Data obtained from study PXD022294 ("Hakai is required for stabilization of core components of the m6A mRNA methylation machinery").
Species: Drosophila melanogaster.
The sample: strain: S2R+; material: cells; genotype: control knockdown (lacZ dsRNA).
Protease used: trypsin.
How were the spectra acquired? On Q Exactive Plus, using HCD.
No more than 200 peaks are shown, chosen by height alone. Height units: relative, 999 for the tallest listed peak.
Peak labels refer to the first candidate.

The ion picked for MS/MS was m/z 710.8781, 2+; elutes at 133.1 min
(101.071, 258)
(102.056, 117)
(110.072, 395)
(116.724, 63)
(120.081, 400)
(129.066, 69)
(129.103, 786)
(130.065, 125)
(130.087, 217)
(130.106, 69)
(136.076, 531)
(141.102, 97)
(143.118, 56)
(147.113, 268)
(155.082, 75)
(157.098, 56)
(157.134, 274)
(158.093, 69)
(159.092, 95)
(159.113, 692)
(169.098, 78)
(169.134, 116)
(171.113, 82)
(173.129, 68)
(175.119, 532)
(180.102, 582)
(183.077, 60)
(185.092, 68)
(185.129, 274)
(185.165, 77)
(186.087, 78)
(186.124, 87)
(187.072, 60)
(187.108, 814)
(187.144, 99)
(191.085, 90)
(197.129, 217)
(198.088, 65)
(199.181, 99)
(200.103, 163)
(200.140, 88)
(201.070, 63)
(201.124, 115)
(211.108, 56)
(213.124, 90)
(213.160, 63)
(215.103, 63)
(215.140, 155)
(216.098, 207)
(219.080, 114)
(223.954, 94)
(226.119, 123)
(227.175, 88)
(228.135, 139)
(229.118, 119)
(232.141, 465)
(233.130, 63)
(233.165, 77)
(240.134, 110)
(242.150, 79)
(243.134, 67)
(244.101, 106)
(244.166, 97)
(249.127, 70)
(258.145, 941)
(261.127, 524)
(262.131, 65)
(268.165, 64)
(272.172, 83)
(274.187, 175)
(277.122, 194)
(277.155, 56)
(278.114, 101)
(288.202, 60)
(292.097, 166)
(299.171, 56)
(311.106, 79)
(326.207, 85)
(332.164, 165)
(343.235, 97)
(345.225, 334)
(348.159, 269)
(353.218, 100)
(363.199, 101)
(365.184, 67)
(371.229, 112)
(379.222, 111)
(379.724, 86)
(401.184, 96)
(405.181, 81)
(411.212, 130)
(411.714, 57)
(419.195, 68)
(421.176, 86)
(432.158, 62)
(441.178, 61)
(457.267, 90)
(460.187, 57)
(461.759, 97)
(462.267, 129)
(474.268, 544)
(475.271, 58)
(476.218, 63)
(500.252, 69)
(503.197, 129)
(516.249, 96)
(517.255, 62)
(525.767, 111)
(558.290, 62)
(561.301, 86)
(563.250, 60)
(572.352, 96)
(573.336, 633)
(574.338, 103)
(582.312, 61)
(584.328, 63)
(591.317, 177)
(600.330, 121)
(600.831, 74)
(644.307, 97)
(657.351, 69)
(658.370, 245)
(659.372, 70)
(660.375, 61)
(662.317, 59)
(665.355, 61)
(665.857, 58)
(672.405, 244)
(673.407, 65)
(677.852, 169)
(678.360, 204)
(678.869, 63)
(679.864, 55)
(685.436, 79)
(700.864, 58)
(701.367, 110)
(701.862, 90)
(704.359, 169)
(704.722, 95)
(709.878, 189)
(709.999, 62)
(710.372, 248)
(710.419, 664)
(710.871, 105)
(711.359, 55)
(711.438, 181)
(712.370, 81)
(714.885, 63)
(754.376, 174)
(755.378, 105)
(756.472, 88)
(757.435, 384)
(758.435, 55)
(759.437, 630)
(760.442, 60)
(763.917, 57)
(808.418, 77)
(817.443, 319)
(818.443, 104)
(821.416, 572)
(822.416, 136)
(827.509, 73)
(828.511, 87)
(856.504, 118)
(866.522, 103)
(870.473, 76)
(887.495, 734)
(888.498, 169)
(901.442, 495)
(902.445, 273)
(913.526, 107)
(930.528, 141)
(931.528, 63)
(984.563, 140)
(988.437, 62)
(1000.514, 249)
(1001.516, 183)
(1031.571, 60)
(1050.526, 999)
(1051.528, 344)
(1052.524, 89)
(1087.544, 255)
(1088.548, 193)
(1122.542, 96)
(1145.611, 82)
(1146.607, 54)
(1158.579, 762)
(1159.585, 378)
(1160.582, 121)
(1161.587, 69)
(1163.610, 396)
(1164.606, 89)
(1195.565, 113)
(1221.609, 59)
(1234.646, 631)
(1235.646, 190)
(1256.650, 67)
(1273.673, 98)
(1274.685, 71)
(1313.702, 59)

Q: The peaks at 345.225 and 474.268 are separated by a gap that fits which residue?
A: The separation is 129.043, consistent with glutamate (E) at residue mass 129.043.

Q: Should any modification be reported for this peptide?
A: Yes. To report: dioxidation on M5.

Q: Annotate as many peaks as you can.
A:
y1+	175.119
y2+	232.141
y3+	345.225
y4+	474.268
y5+	573.336
y6+	672.405
y7+	759.437
y8+	887.495
y9+	1050.526
y9++	525.767
y10+	1163.610
y10++	582.312
y11+	1234.646
b2+	187.108
b3+	258.145
b4+	371.229
b6+	662.317
y1-NH3+	158.093
y8-NH3+	870.473
b2-H2O+	169.098
b3-H2O+	240.134
b4-H2O+	353.218
b5-H2O+	516.249
b6-H2O+	644.307
a2+	159.113
a4+	343.235
int. ALM(+31.99)	348.159
int. LM(+31.99)Q	405.181
int. ALM(+31.99)Q	476.218
imm. Q	101.071
imm. E	102.056
y4+ isotope	475.271
b5-H2O+ isotope	517.255
y5+ isotope	574.338
y6+ isotope	673.407
y7+ isotope	760.442
y8+ isotope	888.498
y9+ isotope	1051.528
y9+ 2nd isotope	1052.524
y10+ isotope	1164.606
y11+ isotope	1235.646

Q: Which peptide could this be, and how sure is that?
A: SVALM(+31.99)QSVVELGR
Conf.: 0.90

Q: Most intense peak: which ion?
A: Assignment for m/z 1050.526: y9+, i.e. the last 9 residues (MQSVVELGR), charge 1+.

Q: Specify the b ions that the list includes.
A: b2, b3, b4 and b6.

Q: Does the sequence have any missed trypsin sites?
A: It has none.